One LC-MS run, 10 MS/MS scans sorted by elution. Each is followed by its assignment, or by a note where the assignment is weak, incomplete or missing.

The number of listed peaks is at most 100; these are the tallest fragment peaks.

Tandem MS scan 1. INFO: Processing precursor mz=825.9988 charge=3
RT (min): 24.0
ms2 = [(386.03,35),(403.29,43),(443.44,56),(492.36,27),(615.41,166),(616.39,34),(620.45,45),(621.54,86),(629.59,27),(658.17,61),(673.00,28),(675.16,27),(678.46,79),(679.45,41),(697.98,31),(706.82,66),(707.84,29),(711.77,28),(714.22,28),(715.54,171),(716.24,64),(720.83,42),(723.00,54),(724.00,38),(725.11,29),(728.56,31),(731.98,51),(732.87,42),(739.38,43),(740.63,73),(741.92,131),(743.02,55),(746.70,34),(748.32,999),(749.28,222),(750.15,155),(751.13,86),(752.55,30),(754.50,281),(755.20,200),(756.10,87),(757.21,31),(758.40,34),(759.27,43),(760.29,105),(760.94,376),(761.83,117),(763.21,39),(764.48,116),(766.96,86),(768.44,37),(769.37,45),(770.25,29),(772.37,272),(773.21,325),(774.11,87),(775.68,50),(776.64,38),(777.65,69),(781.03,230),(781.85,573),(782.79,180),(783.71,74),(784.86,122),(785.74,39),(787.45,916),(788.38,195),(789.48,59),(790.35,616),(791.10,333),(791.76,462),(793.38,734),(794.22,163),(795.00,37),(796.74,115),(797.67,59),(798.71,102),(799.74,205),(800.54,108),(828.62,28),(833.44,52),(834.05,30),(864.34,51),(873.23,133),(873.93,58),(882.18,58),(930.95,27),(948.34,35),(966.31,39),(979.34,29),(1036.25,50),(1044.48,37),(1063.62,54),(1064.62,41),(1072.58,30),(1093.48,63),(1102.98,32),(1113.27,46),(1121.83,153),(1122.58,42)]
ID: RT[+79.9663]EARSSDEENGPPSS[+79.9663]PDLDR picked at isotope +1, probability 0.30 / RTEARS[+79.9663]SDEENGPPSS[+79.9663]PDLDR picked at isotope +1, probability 0.15 / RTEARSS[+79.9663]DEENGPPSS[+79.9663]PDLDR picked at isotope +1, probability 0.10
Observed mass: 2474.975 Da (M+1 peak)
Peaks accounted for under the best match: 403.29 = y3, 615.41 = y5, 616.39 = y5 13C, 621.54 = b10++, 793.38 = prec-H3PO4+++, 798.71 = y15-H3PO4++ or b15-H3PO4++, 1044.48 = b19-H3PO4++

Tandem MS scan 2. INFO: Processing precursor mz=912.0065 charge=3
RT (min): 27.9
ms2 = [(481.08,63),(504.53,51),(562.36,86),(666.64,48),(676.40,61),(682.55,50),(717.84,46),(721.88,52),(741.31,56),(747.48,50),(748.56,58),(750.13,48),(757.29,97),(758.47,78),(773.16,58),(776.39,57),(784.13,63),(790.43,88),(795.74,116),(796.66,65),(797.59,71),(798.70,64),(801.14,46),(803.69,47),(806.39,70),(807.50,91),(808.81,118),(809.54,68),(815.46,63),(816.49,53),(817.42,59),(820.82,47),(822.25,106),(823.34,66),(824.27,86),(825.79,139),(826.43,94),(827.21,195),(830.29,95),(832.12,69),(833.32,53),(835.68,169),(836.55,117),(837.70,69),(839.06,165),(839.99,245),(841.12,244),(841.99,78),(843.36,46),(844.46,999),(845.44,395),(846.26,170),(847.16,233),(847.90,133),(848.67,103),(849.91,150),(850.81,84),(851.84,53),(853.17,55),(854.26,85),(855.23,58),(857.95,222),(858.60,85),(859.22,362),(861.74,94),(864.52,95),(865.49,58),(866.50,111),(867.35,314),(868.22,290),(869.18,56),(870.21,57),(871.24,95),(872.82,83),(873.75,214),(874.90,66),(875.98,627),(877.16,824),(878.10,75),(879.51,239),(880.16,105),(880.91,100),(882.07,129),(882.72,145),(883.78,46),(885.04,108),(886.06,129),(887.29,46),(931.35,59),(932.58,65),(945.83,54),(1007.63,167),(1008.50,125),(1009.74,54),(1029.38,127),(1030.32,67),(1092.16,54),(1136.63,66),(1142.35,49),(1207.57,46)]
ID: TSARDAS[+79.9663]PT[+79.9663]PS[+79.9663]TDAEYPANGSGADR, probability 0.20 / TS[+79.9663]ARDAS[+79.9663]PT[+79.9663]PSTDAEYPANGSGADR, probability 0.10 / TS[+79.9663]ARDASPT[+79.9663]PS[+79.9663]TDAEYPANGSGADR, probability 0.05 / T[+79.9663]S[+79.9663]ARDAS[+79.9663]PTPSTDAEYPANGSGADR, probability 0.05
Observed mass: 2732.998 Da
Peaks accounted for under the best match: 562.36 = y6, 676.40 = y7, 795.74 = y15++ or y16-H3PO4++, 815.46 = b15-H3PO4++, 825.79 = y22+++, 844.46 = y9 or y16++, 864.52 = b15++, 866.50 = b8, 879.51 = prec-H3PO4+++, 886.06 = y17-H3PO4++, 1007.63 = y10, 1008.50 = y10 13C, 1029.38 = b9-H2O, 1136.63 = y11, 1207.57 = y12

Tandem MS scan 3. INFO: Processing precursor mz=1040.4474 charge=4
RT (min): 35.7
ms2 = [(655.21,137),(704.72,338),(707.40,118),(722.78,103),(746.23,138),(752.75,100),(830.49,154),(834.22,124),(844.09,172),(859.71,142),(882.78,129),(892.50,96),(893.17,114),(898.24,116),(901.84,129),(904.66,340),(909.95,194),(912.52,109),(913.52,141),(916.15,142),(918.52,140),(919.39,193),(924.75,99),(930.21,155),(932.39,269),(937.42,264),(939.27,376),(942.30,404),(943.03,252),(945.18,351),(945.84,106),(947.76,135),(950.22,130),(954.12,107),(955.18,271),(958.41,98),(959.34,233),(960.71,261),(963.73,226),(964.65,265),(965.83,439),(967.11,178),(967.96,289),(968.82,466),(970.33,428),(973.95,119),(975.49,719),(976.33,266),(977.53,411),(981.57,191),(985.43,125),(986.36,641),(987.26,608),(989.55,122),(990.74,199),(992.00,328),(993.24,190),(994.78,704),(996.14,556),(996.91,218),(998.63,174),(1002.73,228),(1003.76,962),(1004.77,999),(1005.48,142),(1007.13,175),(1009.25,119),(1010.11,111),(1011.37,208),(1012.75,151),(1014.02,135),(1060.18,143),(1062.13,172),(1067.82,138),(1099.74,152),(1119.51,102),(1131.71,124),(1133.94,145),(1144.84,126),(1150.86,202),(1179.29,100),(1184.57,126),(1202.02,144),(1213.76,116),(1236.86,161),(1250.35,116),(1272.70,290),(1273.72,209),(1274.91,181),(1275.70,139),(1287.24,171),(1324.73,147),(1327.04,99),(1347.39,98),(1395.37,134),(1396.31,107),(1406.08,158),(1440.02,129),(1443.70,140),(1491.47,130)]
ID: no confident match
Observed mass: 4157.760 Da

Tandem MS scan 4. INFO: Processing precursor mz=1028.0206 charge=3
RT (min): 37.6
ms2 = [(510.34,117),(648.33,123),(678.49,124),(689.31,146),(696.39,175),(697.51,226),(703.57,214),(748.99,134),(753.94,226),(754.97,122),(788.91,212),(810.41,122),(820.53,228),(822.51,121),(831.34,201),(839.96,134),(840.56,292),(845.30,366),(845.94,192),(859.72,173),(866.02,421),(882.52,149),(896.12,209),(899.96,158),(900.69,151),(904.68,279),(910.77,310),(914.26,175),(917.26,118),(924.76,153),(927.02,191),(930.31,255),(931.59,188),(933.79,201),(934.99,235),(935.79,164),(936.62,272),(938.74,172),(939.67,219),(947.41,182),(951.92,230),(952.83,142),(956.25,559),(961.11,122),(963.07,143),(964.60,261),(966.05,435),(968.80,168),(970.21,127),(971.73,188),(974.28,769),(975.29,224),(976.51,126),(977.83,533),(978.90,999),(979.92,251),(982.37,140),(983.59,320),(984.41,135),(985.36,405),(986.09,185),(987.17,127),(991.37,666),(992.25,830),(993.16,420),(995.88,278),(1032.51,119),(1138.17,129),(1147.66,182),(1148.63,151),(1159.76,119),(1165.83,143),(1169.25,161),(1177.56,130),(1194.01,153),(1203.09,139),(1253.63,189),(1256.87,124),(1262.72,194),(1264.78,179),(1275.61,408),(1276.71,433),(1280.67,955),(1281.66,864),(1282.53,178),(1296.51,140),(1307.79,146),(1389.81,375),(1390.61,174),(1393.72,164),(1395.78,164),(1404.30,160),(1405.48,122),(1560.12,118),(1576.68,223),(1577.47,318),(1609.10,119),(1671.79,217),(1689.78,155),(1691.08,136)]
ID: M[+15.9949]ESEGGADDS[+79.9663]AEEGDLLDDDDNEDRGDD, probability 0.45 / M[+15.9949]ES[+79.9663]EGGADDSAEEGDLLDDDDNEDRGDD, probability 0.35
Observed mass: 3081.040 Da
Peaks accounted for under the best match: 753.94 = y13++, 788.91 = b15++, 839.96 = y15++, 845.30 = b16++, 904.68 = y16++, 910.77 = b18-H3PO4++, 968.80 = y17++, 1203.09 = y21++, 1253.63 = b23++, 1275.61 = b12, 1280.67 = y11, 1281.66 = y11 13C, 1404.30 = b13, 1405.48 = b13 13C

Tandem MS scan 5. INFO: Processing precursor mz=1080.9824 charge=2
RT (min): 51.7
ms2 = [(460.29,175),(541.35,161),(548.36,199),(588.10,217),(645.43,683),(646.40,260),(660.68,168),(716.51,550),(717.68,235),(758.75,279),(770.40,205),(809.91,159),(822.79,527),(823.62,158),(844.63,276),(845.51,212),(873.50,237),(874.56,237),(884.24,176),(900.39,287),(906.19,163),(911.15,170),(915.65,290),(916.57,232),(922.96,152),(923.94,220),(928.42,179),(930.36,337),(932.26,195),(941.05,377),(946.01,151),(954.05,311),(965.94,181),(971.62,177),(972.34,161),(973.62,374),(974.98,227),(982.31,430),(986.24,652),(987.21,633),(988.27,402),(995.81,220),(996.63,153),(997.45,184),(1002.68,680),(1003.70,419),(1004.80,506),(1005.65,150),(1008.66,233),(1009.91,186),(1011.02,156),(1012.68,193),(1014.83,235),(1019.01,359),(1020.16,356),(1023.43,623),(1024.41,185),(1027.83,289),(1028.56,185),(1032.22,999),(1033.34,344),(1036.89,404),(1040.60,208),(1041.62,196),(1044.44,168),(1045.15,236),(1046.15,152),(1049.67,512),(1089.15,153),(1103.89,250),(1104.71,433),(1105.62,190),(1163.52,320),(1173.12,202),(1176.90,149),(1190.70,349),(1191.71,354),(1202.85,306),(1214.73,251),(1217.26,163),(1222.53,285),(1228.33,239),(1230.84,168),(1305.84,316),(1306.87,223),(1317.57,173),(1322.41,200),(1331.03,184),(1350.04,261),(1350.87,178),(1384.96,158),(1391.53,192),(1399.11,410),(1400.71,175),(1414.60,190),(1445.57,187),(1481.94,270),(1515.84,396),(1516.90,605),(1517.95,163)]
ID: S[+79.9663]LYSDPLDSTSAQAGEGVQR, probability 0.75 / SLYS[+79.9663]DPLDSTSAQAGEGVQR, probability 0.15
Observed mass: 2159.950 Da
Peaks accounted for under the best match: 548.36 = b5-H3PO4, 645.43 = y6 or b6-H3PO4, 716.51 = y7, 717.68 = y7 13C, 844.63 = y8, 873.50 = b8-H3PO4, 915.65 = y9, 941.05 = y18++, 971.62 = b8, 1002.68 = y10, 1003.70 = y10 13C, 1032.22 = prec-H3PO4++, 1040.60 = b9-H2O, 1190.70 = y12, 1305.84 = y13, 1306.87 = y13 13C, 1317.57 = b12, 1515.84 = y15

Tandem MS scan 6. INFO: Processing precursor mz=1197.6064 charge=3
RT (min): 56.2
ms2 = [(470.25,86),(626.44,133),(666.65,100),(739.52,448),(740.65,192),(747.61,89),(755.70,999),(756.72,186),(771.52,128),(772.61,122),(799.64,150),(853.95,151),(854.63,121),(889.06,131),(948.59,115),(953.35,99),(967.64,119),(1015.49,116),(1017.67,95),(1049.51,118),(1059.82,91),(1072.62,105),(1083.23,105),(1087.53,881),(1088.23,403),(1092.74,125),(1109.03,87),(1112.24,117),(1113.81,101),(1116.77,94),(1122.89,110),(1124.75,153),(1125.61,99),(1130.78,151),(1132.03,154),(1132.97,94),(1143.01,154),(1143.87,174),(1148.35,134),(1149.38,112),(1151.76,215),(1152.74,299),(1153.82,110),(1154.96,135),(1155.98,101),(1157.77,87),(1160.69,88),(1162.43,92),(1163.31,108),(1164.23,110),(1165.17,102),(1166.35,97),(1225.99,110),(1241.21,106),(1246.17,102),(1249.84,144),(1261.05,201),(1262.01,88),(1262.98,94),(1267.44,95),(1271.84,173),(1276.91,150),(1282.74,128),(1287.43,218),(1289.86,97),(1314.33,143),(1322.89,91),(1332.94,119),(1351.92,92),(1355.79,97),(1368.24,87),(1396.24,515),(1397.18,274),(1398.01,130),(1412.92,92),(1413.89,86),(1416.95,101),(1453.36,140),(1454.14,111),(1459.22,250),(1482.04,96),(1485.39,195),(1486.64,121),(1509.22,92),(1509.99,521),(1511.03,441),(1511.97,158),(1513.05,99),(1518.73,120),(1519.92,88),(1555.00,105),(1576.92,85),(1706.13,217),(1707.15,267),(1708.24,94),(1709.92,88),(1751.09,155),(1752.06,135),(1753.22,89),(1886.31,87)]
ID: LTDPKEDPIYDEPEGLAPVPPQ[+0.9840]GLYDLPREPK picked at isotope +1, probability 0.75 / LTDPKEDPIYDEPEGLAPVPPQGLYDLPREPK picked at isotope +2, probability 0.15
Observed mass: 3589.797 Da (M+1 peak)
Peaks accounted for under the best match: 626.44 = y5, 739.52 = y6, 740.65 = y6 13C, 799.64 = b7, 854.63 = y7, 1017.67 = y8, 1087.53 = y20++, 1130.78 = y9, 1287.43 = b24++, 1396.24 = y25++, 1518.73 = y27++, 1707.15 = y15, 1708.24 = y15 13C

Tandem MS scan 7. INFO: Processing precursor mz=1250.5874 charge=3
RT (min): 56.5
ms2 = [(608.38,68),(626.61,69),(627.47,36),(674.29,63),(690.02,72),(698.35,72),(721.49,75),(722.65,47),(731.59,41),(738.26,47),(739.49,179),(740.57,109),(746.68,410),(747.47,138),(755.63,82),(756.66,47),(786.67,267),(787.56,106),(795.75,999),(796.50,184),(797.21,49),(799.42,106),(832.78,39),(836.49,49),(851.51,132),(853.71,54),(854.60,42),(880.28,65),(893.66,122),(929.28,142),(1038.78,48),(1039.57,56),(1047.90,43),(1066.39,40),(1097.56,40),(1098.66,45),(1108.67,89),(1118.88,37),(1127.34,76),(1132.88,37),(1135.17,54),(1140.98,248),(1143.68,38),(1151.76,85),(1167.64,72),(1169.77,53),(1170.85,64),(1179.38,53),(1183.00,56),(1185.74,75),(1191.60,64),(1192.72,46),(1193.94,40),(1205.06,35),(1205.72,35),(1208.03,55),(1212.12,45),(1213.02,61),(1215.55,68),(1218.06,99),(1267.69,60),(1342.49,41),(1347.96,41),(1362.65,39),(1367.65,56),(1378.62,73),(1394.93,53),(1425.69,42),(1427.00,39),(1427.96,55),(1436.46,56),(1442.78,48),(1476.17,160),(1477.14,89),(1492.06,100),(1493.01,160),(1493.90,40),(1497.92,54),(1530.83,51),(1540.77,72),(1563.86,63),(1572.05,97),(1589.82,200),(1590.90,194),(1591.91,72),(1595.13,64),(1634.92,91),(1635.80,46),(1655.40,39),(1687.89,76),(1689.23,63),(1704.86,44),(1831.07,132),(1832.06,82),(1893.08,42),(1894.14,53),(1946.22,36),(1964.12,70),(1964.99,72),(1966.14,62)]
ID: LTDPKEDPIY[+79.9663]DEPEGLAPVPPQGLY[+79.9663]DLPREPK picked at isotope +1, probability 0.95
Intensity explained: 41%
Bond coverage: 11 of 31
Observed mass: 3748.740 Da (M+1 peak)
Peaks accounted for: 608.38 = y5-H2O, 721.49 = y6-H2O, 739.49 = y6, 740.57 = y6 13C, 746.68 = y12++, 795.75 = y13++, 799.42 = b7, 836.49 = y7-H2O, 893.66 = y15++, 929.28 = y16++, 1097.56 = y8, 1127.34 = y20++, 1140.98 = y29+++, 1191.60 = y21++, 1267.69 = y10, 1367.65 = b11, 1476.17 = y25++, 1493.01 = y12, 1493.90 = y12 13C, 1589.82 = y13, 1590.90 = y13 13C

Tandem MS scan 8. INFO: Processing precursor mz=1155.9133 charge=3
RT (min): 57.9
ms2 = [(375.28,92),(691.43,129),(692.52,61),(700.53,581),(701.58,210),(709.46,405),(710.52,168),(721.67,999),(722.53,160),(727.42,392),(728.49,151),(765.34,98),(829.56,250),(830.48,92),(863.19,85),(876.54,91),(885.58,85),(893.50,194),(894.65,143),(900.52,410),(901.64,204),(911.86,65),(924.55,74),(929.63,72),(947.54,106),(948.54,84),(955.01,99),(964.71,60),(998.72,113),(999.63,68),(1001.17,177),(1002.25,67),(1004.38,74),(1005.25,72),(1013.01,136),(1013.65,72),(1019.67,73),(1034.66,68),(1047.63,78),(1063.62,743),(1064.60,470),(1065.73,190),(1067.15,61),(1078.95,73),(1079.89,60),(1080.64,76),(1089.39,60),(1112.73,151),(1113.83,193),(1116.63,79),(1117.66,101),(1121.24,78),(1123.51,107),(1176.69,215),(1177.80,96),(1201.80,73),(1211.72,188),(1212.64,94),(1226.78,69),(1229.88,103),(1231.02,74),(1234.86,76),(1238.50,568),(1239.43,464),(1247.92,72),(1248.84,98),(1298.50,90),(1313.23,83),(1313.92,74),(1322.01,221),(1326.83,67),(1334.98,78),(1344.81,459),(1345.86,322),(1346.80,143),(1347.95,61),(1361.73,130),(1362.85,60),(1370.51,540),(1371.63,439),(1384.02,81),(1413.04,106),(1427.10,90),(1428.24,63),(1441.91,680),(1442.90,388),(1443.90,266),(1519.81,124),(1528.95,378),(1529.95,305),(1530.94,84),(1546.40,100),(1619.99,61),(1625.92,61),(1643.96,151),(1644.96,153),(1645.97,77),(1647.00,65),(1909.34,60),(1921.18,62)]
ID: EVAEGKLPS[+79.9663]PPGPQELLDSPPALYAEPLDSLR, probability 0.98
Error: +1.9 ppm
Intensity explained: 64%
Bond coverage: 15 of 31
Observed mass: 3464.718 Da
Peaks accounted for: 375.28 = y3, 700.53 = y6, 701.58 = y6 13C, 709.46 = b7-H2O, 710.52 = b7-H2O 13C, 721.67 = y13++, 727.42 = b7, 728.49 = b7 13C, 829.56 = y7, 830.48 = y7 13C, 863.19 = b17-H3PO4++, 893.50 = b9-H3PO4, 894.65 = b9-H3PO4 13C, 900.52 = y8, 901.64 = y8 13C, 1013.01 = b19++ or b20-H3PO4++, 1063.62 = y9, 1064.60 = y9 13C, 1112.73 = y20++, 1123.51 = prec-H3PO4+++, 1176.69 = y10, 1177.80 = y10 13C, 1234.86 = b24-H3PO4++, 1238.50 = y23++, 1322.01 = y24++, 1326.83 = y12-H2O, 1334.98 = b26-H3PO4++, 1344.81 = y12, 1345.86 = y12 13C, 1370.51 = y25++, 1384.02 = b26++, 1427.10 = y26++, 1441.91 = y13, 1442.90 = y13 13C, 1528.95 = y14, 1529.95 = y14 13C, 1546.40 = b29++, 1625.92 = y15-H2O, 1643.96 = y15, 1644.96 = y15 13C

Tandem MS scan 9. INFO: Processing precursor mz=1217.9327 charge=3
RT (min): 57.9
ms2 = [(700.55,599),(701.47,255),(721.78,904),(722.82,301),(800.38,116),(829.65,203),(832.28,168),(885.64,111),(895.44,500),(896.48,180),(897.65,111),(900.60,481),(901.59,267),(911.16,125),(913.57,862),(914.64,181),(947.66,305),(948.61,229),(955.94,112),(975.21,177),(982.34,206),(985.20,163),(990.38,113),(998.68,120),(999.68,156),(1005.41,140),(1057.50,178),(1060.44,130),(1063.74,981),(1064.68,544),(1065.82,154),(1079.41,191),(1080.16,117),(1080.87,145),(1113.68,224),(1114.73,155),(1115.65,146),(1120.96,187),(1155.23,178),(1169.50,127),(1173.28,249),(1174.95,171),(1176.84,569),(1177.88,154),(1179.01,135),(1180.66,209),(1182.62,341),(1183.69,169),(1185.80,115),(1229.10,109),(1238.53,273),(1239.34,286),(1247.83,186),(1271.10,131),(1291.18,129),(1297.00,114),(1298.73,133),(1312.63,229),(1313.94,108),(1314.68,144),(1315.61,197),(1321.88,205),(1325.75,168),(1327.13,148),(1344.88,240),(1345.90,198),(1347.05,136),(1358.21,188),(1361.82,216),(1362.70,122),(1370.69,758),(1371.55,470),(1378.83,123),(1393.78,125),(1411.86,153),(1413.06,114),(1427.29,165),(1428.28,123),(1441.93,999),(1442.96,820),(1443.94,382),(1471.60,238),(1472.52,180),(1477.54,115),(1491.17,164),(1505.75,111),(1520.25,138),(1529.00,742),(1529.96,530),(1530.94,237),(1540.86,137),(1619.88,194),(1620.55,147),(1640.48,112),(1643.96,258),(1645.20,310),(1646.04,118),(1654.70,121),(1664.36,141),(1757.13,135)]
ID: EGEVAEGKLPS[+79.9663]PPGPQELLDSPPALYAEPLDSLR, probability 0.90 / EGEVAEGKLPSPPGPQELLDS[+79.9663]PPALYAEPLDSLR, probability 0.10
Error: +0.2 ppm
Intensity explained: 45%
Bond coverage: 14 of 33
Observed mass: 3650.776 Da
Peaks accounted for under the best match: 700.55 = y6, 701.47 = y6 13C, 721.78 = y13++, 829.65 = y7, 885.64 = a9, 900.60 = y8, 901.59 = y8 13C, 913.57 = b9, 914.64 = b9 13C, 1005.41 = b19++, 1063.74 = y9, 1064.68 = y9 13C, 1176.84 = y10, 1177.88 = y10 13C, 1238.53 = y23++ or b24++, 1247.83 = y11, 1321.88 = y24++, 1344.88 = y12, 1345.90 = y12 13C, 1441.93 = y13, 1442.96 = y13 13C, 1491.17 = y27++, 1529.00 = y14, 1529.96 = y14 13C, 1643.96 = y15, 1757.13 = y16

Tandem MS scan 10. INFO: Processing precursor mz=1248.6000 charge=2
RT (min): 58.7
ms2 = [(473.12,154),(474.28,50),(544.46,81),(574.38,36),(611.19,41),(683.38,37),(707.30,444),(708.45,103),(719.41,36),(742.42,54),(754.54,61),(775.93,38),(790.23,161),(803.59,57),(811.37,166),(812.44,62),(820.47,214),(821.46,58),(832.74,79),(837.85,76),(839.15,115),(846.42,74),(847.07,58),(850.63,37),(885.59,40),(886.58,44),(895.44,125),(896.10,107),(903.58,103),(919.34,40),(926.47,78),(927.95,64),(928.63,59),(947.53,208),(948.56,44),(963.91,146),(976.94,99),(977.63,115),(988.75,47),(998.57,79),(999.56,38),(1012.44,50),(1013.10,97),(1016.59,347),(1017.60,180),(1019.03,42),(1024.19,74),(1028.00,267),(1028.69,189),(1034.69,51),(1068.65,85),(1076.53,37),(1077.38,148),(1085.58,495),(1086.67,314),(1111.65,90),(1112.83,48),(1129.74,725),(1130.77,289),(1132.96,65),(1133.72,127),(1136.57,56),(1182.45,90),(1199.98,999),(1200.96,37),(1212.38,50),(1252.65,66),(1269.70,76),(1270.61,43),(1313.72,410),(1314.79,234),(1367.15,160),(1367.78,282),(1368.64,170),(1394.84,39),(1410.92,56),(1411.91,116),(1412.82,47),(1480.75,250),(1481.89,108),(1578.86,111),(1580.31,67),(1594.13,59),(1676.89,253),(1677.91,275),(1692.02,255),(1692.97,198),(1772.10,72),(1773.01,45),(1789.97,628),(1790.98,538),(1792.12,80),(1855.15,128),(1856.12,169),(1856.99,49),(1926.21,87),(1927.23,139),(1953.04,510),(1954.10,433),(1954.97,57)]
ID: LPSPPGPQELLDS[+79.9663]PPALYAEPLD, probability 0.90
Error: -0.7 ppm
Intensity explained: 68%
Bond coverage: 8 of 22
Observed mass: 2495.185 Da
Peaks accounted for: 544.46 = y5, 707.30 = y6, 708.45 = y6 13C, 820.47 = y7, 821.46 = y7 13C, 885.59 = b9-H2O, 886.58 = b9-NH3, 903.58 = b9, 998.57 = b10-H2O, 1016.59 = b10, 1017.60 = b10 13C, 1068.65 = y10-NH3, 1085.58 = y10, 1086.67 = y10 13C, 1111.65 = b11-H2O, 1112.83 = b11-H2O 13C, 1129.74 = b11, 1130.77 = b11 13C, 1199.98 = prec-H3PO4++, 1252.65 = y11, 1269.70 = y12-H3PO4, 1270.61 = y12-H3PO4 13C, 1313.72 = b13-H3PO4, 1314.79 = b13-H3PO4 13C, 1367.78 = y12, 1368.64 = y12 13C, 1394.84 = b13-NH3, 1410.92 = b14-H3PO4, 1480.75 = y13, 1481.89 = y13 13C, 1578.86 = b16-H3PO4, 1676.89 = b16, 1677.91 = b16 13C, 1692.02 = b17-H3PO4, 1692.97 = b17-H3PO4 13C, 1789.97 = b17, 1790.98 = b17 13C, 1855.15 = b18-H3PO4, 1856.12 = b18-H3PO4 13C, 1926.21 = b19-H3PO4, 1953.04 = b18, 1954.10 = b18 13C

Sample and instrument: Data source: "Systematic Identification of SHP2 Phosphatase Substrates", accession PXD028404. Species sampled: Homo sapiens. Sample conditions: strain: HEK293 SHP2 knockout; material: cells; genotype: wild-type SHP2; treatment: EGF. Proteolytic enzyme: trypsin. Spectra were acquired by CID fragmentation; the instrument was LTQ Orbitrap Velos. MS2 resolution: low (0.5 m/z tolerance).